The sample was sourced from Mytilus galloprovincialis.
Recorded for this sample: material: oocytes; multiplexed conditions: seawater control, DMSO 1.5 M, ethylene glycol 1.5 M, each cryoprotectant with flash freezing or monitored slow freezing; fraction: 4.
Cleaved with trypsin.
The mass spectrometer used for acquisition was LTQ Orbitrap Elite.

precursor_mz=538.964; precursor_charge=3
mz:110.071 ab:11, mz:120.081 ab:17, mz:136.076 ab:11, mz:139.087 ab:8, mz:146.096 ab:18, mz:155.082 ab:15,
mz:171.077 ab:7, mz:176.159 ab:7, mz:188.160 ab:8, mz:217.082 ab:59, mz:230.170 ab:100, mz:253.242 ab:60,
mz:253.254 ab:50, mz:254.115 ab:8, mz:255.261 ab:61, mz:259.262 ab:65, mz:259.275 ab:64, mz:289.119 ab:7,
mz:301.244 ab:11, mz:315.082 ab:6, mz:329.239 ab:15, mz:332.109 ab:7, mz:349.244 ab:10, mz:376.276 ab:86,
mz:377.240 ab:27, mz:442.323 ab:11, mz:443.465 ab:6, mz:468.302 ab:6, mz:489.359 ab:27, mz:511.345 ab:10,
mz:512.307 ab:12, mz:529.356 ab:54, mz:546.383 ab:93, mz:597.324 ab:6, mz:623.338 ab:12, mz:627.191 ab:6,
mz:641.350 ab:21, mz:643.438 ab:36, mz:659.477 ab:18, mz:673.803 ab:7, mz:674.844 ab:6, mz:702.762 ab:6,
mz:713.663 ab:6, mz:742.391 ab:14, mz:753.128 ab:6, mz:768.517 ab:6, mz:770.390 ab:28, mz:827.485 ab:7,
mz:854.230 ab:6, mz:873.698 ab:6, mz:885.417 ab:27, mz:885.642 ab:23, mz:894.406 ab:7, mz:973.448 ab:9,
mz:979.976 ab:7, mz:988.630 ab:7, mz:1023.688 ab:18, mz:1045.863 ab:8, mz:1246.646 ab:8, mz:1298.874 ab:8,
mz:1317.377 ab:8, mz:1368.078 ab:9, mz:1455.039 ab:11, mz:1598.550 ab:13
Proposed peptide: [TMT6plex]-FYTEDSPGIK[TMT6plex]
Assignment confidence: 99%
Mods: a TMT 6/10/11-plex tag on the N-terminus and a TMT 6/10/11-plex tag on K10
Elemental formula: C69[13C]8H117N13[15N]2O22
Theoretical neutral mass: 1613.8707 Da
Intensity explained: 44%
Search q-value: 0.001
Residues whose order the peaks leave open: Y2-T3
Peak annotations: {"120.081": "imm(F)", "136.076": "imm(Y)", "230.170": "cleaved tag", "332.109": "internal EDS", "349.244": "a1+", "376.276": "y1+", "377.240": "b1+", "489.359": "y2+", "512.307": "a2+", "529.356": "y3-NH3+", "546.383": "y3+", "623.338": "b3-H2O+", "641.350": "b3+", "643.438": "y4+", "770.390": "b4+", "827.485": "y6-H2O+", "885.417": "b5+"}